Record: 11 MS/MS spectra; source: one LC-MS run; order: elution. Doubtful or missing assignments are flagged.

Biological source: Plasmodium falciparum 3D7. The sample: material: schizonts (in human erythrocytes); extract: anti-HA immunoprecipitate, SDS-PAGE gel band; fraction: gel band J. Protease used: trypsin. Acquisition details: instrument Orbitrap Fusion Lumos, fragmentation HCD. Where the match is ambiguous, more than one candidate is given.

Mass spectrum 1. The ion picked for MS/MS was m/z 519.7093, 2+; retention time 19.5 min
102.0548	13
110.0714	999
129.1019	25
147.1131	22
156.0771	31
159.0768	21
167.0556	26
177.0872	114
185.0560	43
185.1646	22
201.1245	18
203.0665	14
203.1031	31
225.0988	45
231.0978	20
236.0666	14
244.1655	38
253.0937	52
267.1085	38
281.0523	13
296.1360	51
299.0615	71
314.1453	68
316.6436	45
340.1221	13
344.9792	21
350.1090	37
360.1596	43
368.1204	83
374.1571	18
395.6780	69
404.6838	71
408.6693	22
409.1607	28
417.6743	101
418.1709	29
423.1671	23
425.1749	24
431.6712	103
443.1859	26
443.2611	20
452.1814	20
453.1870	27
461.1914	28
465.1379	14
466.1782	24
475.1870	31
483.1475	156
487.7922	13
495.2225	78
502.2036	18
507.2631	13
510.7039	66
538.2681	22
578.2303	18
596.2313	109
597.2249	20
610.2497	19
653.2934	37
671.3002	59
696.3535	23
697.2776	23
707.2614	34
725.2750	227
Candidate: DDHDLEHSA - 99%
Peaks accounted for: 102.05 -> immonium E, 110.07 -> immonium H, 159.08 -> y_2-H2O, 177.09 -> y_2, 203.07 -> a_2, 225.10 -> int HS, 253.09 -> int DH, 267.11 -> int EH, 296.14 -> y_3-H2O, 314.15 -> y_3, 340.12 -> a_3, 350.11 -> b_3-H2O, 368.12 -> b_3, 395.68 -> y_7-H2O++, 404.68 -> y_7++, 425.17 -> y_4-H2O, 431.67 -> b_7++, 443.19 -> y_4, 453.19 -> y_8-H2O++, 465.14 -> b_4-H2O, 466.18 -> b_8-H2O++, 475.19 -> b_8++, 483.15 -> b_4, 495.22 -> int HDLE, 510.70 -> parent-H2O++, 538.27 -> y_5-H2O, 596.23 -> b_5, 653.29 -> y_6-H2O, 671.30 -> y_6, 697.28 -> a_6, 707.26 -> b_6-H2O, 725.28 -> b_6

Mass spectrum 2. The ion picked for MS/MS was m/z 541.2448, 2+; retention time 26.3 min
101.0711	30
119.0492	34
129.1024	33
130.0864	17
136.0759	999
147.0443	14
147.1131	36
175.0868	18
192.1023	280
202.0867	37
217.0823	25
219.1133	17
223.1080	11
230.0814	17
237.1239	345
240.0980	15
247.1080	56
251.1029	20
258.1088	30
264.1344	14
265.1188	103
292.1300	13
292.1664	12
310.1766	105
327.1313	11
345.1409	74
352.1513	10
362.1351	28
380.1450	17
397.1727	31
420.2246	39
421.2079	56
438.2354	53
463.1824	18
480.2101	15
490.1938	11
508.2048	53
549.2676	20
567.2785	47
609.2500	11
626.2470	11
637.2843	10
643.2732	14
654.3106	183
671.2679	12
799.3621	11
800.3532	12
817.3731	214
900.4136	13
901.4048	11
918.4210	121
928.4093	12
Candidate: YTYSEQYK - 99%
Peaks accounted for: 101.07 -> immonium Q, 129.10 -> y_1-H2O, 130.09 -> y_1-NH3, 136.08 -> immonium Y, 147.11 -> y_1, 217.08 -> int SE, 223.11 -> int YS-CO, 237.12 -> a_2, 240.10 -> int EQ-H2O, 247.11 -> b_2-H2O, 251.10 -> int YS, 258.11 -> int EQ, 264.13 -> int QY-CO, 265.12 -> b_2, 292.13 -> int QY, 292.17 -> y_2-H2O, 310.18 -> y_2, 327.13 -> int SEQ-H2O, 345.14 -> int SEQ, 352.15 -> int TYS, 362.14 -> int YSE-H2O, 380.15 -> int YSE, 420.22 -> y_3-H2O, 421.21 -> y_3-NH3, 438.24 -> y_3, 508.20 -> int YSEQ, 549.27 -> y_4-H2O, 567.28 -> y_4, 626.25 -> b_5-H2O, 637.28 -> y_5-NH3, 654.31 -> y_5, 799.36 -> y_6-H2O, 800.35 -> y_6-NH3, 817.37 -> y_6, 900.41 -> y_7-H2O, 918.42 -> y_7

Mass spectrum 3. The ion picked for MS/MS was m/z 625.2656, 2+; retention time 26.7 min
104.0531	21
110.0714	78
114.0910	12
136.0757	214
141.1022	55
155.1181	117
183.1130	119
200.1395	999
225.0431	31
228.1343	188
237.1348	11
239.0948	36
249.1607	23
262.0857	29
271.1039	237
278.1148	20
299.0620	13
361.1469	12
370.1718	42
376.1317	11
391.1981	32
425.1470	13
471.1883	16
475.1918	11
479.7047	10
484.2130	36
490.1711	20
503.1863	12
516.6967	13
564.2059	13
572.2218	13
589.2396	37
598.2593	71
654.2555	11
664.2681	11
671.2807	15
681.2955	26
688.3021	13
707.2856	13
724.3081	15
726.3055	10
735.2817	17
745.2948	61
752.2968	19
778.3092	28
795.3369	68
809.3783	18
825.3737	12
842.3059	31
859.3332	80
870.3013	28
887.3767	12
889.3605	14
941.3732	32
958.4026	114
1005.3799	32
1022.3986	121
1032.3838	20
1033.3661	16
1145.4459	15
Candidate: NIYNM[Oxidation]NNVHD - 99%
Peaks accounted for: 104.05 -> immonium M, 110.07 -> immonium H, 136.08 -> immonium Y, 200.14 -> a_2, 228.13 -> b_2, 237.13 -> int VH, 262.09 -> int NM[Oxidation], 271.10 -> y_2, 278.11 -> int YN, 370.17 -> y_3, 376.13 -> int NM[Oxidation]N, 391.20 -> b_3, 425.15 -> int YNM[Oxidation], 484.21 -> y_4, 490.17 -> int NM[Oxidation]NN, 503.19 -> y_8-NH3++, 598.26 -> y_5, 681.30 -> y_6-CH4SO, 745.29 -> y_6, 795.34 -> y_7-CH4SO, 842.31 -> y_7-NH3, 859.33 -> y_7, 958.40 -> y_8-CH4SO, 1005.38 -> y_8-NH3, 1022.40 -> y_8

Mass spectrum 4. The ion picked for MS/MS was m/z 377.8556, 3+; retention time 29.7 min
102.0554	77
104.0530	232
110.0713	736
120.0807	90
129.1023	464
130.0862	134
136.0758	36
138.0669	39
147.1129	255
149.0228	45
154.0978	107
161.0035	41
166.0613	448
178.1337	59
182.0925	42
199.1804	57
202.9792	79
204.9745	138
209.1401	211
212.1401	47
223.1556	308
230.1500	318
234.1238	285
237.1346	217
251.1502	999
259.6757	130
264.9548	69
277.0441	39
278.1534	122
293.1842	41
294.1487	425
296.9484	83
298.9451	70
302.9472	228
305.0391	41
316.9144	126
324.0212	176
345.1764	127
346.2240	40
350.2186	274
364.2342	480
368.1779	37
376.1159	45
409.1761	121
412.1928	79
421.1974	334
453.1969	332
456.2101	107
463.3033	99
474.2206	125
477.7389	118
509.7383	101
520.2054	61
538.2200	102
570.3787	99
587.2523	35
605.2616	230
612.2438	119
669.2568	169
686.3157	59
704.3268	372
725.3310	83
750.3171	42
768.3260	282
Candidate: LLHVMEDM[Oxidation]K - 99%
Peaks accounted for: 102.06 -> immonium E, 104.05 -> immonium M, 110.07 -> immonium H, 129.10 -> y_1-H2O, 130.09 -> y_1-NH3, 147.11 -> y_1, 199.18 -> a_2, 230.15 -> y_2-CH4SO, 294.15 -> y_2, 345.18 -> y_3-CH4SO, 346.22 -> b_3-H2O, 350.22 -> int LHV, 364.23 -> b_3, 368.18 -> int HVM, 376.12 -> int MED, 409.18 -> y_3, 421.20 -> y_7-CH4SO++, 453.20 -> y_7++, 463.30 -> b_4, 474.22 -> y_4-CH4SO, 477.74 -> y_8-CH4SO++, 509.74 -> y_8++, 520.21 -> y_4-H2O, 538.22 -> y_4, 605.26 -> y_5-CH4SO, 669.26 -> y_5, 704.33 -> y_6-CH4SO, 750.32 -> y_6-H2O, 768.33 -> y_6

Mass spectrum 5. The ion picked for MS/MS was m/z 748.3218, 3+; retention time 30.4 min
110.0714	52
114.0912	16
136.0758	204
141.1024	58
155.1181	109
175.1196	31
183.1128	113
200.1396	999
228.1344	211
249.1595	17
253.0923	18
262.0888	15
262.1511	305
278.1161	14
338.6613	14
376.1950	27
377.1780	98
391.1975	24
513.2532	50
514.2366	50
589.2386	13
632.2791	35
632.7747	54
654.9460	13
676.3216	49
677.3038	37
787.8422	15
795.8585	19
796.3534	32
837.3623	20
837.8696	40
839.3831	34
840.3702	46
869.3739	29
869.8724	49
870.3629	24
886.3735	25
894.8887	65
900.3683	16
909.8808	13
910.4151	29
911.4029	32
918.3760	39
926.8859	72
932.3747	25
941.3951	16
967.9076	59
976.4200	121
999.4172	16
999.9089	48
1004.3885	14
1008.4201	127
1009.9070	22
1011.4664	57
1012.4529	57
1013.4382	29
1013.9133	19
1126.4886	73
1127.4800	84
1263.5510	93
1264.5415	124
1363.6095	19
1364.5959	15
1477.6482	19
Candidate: NIYNM[Oxidation]NNVHDTAYYHN[Deamidated]SR - 60% / NIYNM[Oxidation]NN[Deamidated]VHDTAYYHNSR - 20% / NIYN[Deamidated]M[Oxidation]NNVHDTAYYHNSR - 10%
Peaks accounted for (best match): 110.07 -> immonium H, 136.08 -> immonium Y, 175.12 -> y_1, 200.14 -> a_2, 228.13 -> b_2, 253.09 -> int HD, 262.09 -> int NM[Oxidation], 262.15 -> y_2, 278.12 -> int YN, 377.18 -> y_3, 391.20 -> b_3, 514.24 -> y_4, 632.77 -> y_10++, 677.30 -> y_5, 787.84 -> y_13-NH3++, 796.35 -> y_13++, 837.87 -> y_14-CH4SO++, 840.37 -> y_6, 869.87 -> y_14++, 894.89 -> y_15-CH4SO++, 911.40 -> y_7, 918.38 -> y_15-NH3++, 926.89 -> y_15++, 976.42 -> y_16-CH4SO++, 999.42 -> y_16-H2O++, 999.91 -> y_16-NH3++, 1008.42 -> y_16++, 1012.45 -> y_8, 1127.48 -> y_9, 1264.54 -> y_10, 1363.61 -> y_11, 1477.65 -> y_12

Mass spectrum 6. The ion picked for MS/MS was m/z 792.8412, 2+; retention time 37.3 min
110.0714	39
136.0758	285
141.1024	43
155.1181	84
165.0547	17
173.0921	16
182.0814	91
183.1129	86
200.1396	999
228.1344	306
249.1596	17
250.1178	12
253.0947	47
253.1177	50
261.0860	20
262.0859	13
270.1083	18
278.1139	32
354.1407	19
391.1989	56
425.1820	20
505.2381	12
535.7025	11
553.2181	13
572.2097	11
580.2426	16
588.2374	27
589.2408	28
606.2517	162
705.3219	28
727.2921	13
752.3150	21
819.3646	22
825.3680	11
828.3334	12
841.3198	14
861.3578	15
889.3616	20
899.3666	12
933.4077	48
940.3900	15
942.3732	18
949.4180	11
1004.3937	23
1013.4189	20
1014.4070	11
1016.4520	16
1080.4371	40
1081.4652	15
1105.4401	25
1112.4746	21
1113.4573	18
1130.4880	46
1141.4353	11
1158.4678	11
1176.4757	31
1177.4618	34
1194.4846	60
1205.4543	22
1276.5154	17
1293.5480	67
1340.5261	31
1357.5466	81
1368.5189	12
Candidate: NIYNM[Oxidation]NNVHDTAY - 99%
Peaks accounted for: 110.07 -> immonium H, 136.08 -> immonium Y, 173.09 -> int TA, 182.08 -> y_1, 200.14 -> a_2, 228.13 -> b_2, 250.12 -> int YN-CO, 253.09 -> int HD, 253.12 -> y_2, 262.09 -> int NM[Oxidation], 278.11 -> int YN, 354.14 -> int HDT, 391.20 -> b_3, 505.24 -> b_4, 588.24 -> y_5-H2O, 606.25 -> y_5, 705.32 -> y_6, 819.36 -> y_7, 933.41 -> y_8, 1080.44 -> y_9, 1130.49 -> y_10-CH4SO, 1176.48 -> y_10-H2O, 1177.46 -> y_10-NH3, 1194.48 -> y_10, 1293.55 -> y_11-CH4SO, 1340.53 -> y_11-NH3, 1357.55 -> y_11

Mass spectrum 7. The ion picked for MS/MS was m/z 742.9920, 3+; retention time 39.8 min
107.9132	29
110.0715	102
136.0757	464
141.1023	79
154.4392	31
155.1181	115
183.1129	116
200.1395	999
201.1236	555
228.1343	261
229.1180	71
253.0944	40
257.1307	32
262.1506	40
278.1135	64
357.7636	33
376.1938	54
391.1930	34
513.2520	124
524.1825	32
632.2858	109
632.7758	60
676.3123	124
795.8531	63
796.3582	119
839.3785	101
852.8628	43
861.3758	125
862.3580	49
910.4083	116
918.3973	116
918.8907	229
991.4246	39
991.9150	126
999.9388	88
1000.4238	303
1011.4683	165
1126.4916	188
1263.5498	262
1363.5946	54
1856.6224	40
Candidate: NIYN[Deamidated]MNNVHDTAYYHNSR - 85%
Peaks accounted for: 110.07 -> immonium H, 136.08 -> immonium Y, 200.14 -> a_2, 228.13 -> b_2, 253.09 -> int HD, 257.13 -> y_4++, 262.15 -> y_2, 376.19 -> y_3, 391.19 -> b_3, 513.25 -> y_4, 524.18 -> int YN[Deamidated]MN, 676.31 -> y_5, 795.85 -> y_13++, 796.36 -> y_13++ iso1, 839.38 -> y_6, 852.86 -> y_14-NH3++, 861.38 -> y_14++, 910.41 -> y_7, 918.89 -> y_15++, 991.42 -> y_16-H2O++, 991.92 -> y_16-NH3++, 1000.42 -> y_16++, 1011.47 -> y_8, 1126.49 -> y_9, 1263.55 -> y_10

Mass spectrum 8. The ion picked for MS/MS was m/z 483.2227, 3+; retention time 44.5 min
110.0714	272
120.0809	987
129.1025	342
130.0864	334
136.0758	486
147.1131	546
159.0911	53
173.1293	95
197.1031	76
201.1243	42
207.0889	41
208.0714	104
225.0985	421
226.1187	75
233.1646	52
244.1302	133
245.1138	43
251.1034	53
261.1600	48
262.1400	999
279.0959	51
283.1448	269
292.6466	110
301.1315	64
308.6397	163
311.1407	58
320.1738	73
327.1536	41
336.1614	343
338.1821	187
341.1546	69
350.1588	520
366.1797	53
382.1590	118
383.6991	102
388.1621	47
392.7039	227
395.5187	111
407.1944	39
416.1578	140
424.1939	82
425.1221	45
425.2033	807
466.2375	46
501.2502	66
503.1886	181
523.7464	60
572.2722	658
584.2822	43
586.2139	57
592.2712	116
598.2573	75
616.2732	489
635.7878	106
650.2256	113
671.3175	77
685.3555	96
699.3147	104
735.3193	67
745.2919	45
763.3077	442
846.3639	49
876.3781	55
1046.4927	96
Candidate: LSHYDM[Oxidation]IFYDK - 99%
Peaks accounted for: 110.07 -> immonium H, 120.08 -> immonium F, 129.10 -> y_1-H2O, 130.09 -> y_1-NH3, 136.08 -> immonium Y, 147.11 -> y_1, 173.13 -> a_2, 197.10 -> int SH-CO, 201.12 -> b_2, 207.09 -> int SH-H2O, 225.10 -> int SH, 233.16 -> int IF-CO, 244.13 -> y_2-H2O, 245.11 -> y_2-NH3, 251.10 -> int YD-CO, 261.16 -> int IF, 262.14 -> y_2, 279.10 -> int YD, 283.14 -> int FY-CO, 301.13 -> int HY, 308.64 -> b_5++, 311.14 -> int FY, 320.17 -> b_3-H2O, 338.18 -> b_3, 382.16 -> b_6++, 388.16 -> int SHY, 407.19 -> y_3-H2O, 416.16 -> int HYD, 425.20 -> y_3, 501.25 -> b_4, 503.19 -> int SHYD, 572.27 -> y_4, 598.26 -> b_5-H2O, 616.27 -> b_5, 685.36 -> y_5, 699.31 -> b_6-CH4SO, 745.29 -> b_6-H2O, 763.31 -> b_6

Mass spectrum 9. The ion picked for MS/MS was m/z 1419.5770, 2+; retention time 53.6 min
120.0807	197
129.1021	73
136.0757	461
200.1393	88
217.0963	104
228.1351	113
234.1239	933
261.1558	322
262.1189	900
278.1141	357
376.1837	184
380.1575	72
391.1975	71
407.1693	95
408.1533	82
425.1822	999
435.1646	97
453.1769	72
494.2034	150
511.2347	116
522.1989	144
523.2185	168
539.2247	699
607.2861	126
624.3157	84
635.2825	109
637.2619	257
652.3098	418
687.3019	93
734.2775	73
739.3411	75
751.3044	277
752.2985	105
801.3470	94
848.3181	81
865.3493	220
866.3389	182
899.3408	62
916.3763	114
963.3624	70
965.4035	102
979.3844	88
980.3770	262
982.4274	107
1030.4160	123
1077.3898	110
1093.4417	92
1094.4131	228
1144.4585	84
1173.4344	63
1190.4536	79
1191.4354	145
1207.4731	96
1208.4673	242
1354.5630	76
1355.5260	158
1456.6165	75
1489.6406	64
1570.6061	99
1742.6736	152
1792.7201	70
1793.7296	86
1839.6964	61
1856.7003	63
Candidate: NFYNISNENGDNTFNNN[Deamidated]NNNM[Oxidation]DNK - 65% / NFYNISNENGDNTFNNNN[Deamidated]NNM[Oxidation]DNK - 20%
Peaks accounted for (best match): 120.08 -> immonium F, 129.10 -> y_1-H2O, 136.08 -> immonium Y, 200.14 -> int NI-CO, 228.14 -> int NI, 234.12 -> a_2, 261.16 -> y_2, 262.12 -> b_2, 278.11 -> int YN, 376.18 -> y_3, 391.20 -> int YNI, 407.17 -> b_3-H2O, 408.15 -> b_3-NH3, 425.18 -> b_3, 522.20 -> b_4-NH3, 523.22 -> y_4, 539.22 -> b_4, 624.32 -> a_5, 635.28 -> b_5-NH3, 637.26 -> y_5, 652.31 -> b_5, 687.30 -> y_6-CH4SO, 734.28 -> y_6-NH3, 739.34 -> b_6, 751.30 -> y_6, 801.35 -> y_7-CH4SO, 848.32 -> y_7-NH3, 865.35 -> y_7, 916.38 -> y_8-CH4SO, 965.40 -> b_8-NH3, 980.38 -> y_8, 982.43 -> b_8, 1030.42 -> y_9-CH4SO, 1077.39 -> y_9-NH3, 1094.41 -> y_9, 1144.46 -> y_10-CH4SO, 1190.45 -> y_10-H2O, 1191.44 -> y_10-NH3, 1207.47 -> y_21++, 1208.47 -> y_10, 1355.53 -> y_11, 1570.61 -> y_13, 1742.67 -> y_15, 1792.72 -> y_16-CH4SO, 1793.73 -> y_16-CH4SO iso1, 1839.70 -> y_16-NH3, 1856.70 -> y_16

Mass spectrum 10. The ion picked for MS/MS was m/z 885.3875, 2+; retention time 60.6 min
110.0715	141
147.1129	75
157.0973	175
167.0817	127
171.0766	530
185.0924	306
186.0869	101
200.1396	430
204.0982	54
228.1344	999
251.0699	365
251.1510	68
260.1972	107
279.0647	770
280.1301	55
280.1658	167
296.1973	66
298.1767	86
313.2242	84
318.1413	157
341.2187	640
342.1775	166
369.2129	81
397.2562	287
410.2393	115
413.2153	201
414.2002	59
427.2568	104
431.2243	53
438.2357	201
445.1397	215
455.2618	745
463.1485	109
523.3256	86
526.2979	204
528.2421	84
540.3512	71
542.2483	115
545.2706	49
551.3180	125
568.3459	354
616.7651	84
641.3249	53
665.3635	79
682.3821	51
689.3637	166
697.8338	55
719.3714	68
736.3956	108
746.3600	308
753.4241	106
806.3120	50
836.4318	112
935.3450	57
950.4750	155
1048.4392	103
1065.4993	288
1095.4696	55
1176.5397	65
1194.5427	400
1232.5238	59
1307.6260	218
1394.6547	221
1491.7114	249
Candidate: DM[Dioxidation]PSLEDNFYEHLK - 90%
Peaks accounted for: 110.07 -> immonium H, 147.11 -> y_1, 251.07 -> a_2, 260.20 -> y_2, 279.06 -> b_2, 280.17 -> int PSL-H2O, 298.18 -> int PSL, 397.26 -> y_3, 445.14 -> b_4-H2O, 463.15 -> b_4, 526.30 -> y_4, 542.25 -> int PSLED, 689.36 -> y_5, 697.83 -> y_11++, 746.36 -> y_12++, 836.43 -> y_6, 950.48 -> y_7, 1065.50 -> y_8, 1176.54 -> y_9-H2O, 1194.54 -> y_9, 1307.63 -> y_10, 1394.65 -> y_11, 1491.71 -> y_12

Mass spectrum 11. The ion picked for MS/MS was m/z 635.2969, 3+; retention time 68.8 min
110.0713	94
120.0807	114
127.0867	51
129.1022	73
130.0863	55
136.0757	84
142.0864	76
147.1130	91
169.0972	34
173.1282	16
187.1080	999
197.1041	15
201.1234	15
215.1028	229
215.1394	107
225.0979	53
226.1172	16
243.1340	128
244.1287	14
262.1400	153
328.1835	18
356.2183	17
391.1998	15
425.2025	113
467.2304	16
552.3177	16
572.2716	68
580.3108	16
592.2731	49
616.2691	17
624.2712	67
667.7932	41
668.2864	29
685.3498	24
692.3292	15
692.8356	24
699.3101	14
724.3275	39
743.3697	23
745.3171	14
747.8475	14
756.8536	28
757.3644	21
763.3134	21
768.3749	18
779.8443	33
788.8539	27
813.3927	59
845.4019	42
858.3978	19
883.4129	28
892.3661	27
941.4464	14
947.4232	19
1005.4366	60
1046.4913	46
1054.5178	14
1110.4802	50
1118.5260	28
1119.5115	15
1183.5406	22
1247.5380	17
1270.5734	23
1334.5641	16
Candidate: DVLELSHYDM[Oxidation]IFYDK - 99%
Peaks accounted for: 110.07 -> immonium H, 120.08 -> immonium F, 129.10 -> y_1-H2O, 130.09 -> y_1-NH3, 136.08 -> immonium Y, 147.11 -> y_1, 173.13 -> int LS-CO, 187.11 -> a_2, 197.10 -> int SH-CO, 201.12 -> int LS, 215.10 -> b_2, 215.14 -> int LE-CO, 225.10 -> int SH, 243.13 -> int LE, 244.13 -> y_2-H2O, 262.14 -> y_2, 328.18 -> b_3, 356.22 -> int LEL, 425.20 -> y_3, 572.27 -> y_4, 592.27 -> y_9-CH4SO++, 624.27 -> y_9++, 667.79 -> y_10++, 685.35 -> y_5, 692.33 -> y_11-CH4SO++, 692.84 -> y_11-CH4SO++ iso1, 724.33 -> y_11++, 756.85 -> y_12-CH4SO++, 779.84 -> y_12-H2O++, 788.85 -> y_12++, 813.39 -> y_13-CH4SO++, 845.40 -> y_13++, 947.42 -> y_7, 1110.48 -> y_8, 1183.54 -> y_9-CH4SO, 1247.54 -> y_9, 1270.57 -> y_10-CH4SO, 1334.56 -> y_10